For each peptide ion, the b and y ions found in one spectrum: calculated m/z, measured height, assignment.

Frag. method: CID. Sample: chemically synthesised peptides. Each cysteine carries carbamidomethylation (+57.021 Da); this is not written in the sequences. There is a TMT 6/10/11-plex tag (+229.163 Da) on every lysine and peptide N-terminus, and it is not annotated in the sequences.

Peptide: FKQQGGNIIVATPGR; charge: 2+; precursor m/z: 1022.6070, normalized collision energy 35
• 329.193,36 "y3"
• 377.239,10 "b1"
• 413.761,3 "y8^2"
• 430.241,26 "y4"
• 501.278,46 "y5"
• 600.346,49 "y6"
• 609.853,46 "b7^2"
• 666.395,59 "b8^2"
• 713.430,33 "y7"
• 722.937,64 "b9^2"
• 734.497,49 "b2"
• 772.472,54 "b10^2"
• 807.990,38 "b11^2"
• 826.515,18 "y8"
• 834.491,74 "y14^2"
• 858.514,38 "b12^2"
• 862.555,38 "b3"
• 935.551,28 "b14^2"
• 940.557,10 "y9"
• 990.614,100 "b4"
• 997.579,18 "y10"
• 1047.635,15 "b5"
• 1054.600,46 "y11"
• 1104.657,10 "b6"
• 1182.659,31 "y12"
• 1218.700,31 "b7"
• 1310.718,49 "y13"
• 1331.784,49 "b8"
• 1444.868,77 "b9"
• 1543.936,77 "b10"
• 1614.973,54 "b11"
• 1667.975,21 "y14"
• 1716.021,54 "b12"
• 1870.095,26 "b14"

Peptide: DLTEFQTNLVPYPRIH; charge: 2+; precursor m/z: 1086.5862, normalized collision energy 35
• 345.197,8 "b1"
• 458.281,6 "b2"
• 522.315,12 "y4"
• 559.329,7 "b3"
• 685.378,4 "y5"
• 688.371,20 "b4"
• 782.431,100 "y6"
• 807.425,3 "y13^2"
• 835.440,11 "b5"
• 857.949,2 "y14^2"
• 881.499,19 "y7"
• 914.491,4 "y15^2"
• 952.509,26 "b14^2"
• 963.498,17 "b6"
• 994.583,13 "y8"
• 1009.051,45 "b15^2"
• 1064.546,13 "b7"
• 1108.626,7 "y9"
• 1178.589,10 "b8"
• 1209.674,8 "y10"
• 1291.673,31 "b9"
• 1337.732,7 "y11"
• 1390.742,56 "b10"
• 1484.801,10 "y12"
• 1613.844,3 "y13"
• 1650.858,4 "b12"
• 1714.891,3 "y14"
• 1827.975,5 "y15"

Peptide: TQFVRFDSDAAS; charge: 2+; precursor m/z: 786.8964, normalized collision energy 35
• 331.218,2 "b1"
• 459.276,2 "b2"
• 504.795,1 "b6^2"
• 562.309,49 "b7^2"
• 605.825,3 "b8^2"
• 606.345,6 "b3"
• 663.338,100 "b9^2"
• 698.857,27 "b10^2"
• 705.413,8 "b4"
• 712.278,2 "y7"
• 734.375,42 "b11^2"
• 861.514,1 "b5"
• 868.380,2 "y8"
• 967.448,2 "y9"
• 1008.583,2 "b6"
• 1114.516,3 "y10"
• 1242.575,1 "y11"
• 1325.669,1 "b9"

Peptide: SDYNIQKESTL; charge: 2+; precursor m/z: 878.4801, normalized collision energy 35
• 317.202,2 "b1"
• 432.229,47 "b2"
• 595.292,10 "b3"
• 654.372,38 "b7^2"
• 662.869,1 "y9^2"
• 709.335,28 "b4"
• 718.893,100 "b8^2"
• 720.383,6 "y10^2"
• 762.409,29 "b9^2"
• 806.482,32 "y5"
• 812.933,74 "b10^2"
• 822.419,76 "b5"
• 934.541,19 "y6"
• 950.478,18 "b6"
• 1047.625,12 "y7"
• 1161.668,12 "y8"
• 1307.736,4 "b7"
• 1324.731,49 "y9"
• 1439.758,8 "y10"

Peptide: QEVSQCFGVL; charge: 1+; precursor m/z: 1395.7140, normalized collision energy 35
• 487.271,9 "b2"
• 586.340,13 "b3"
• 673.372,7 "b4"
• 801.430,16 "b5"
• 961.461,21 "b6"
• 1108.529,28 "b7"
• 1165.551,43 "b8"
• 1264.619,100 "b9"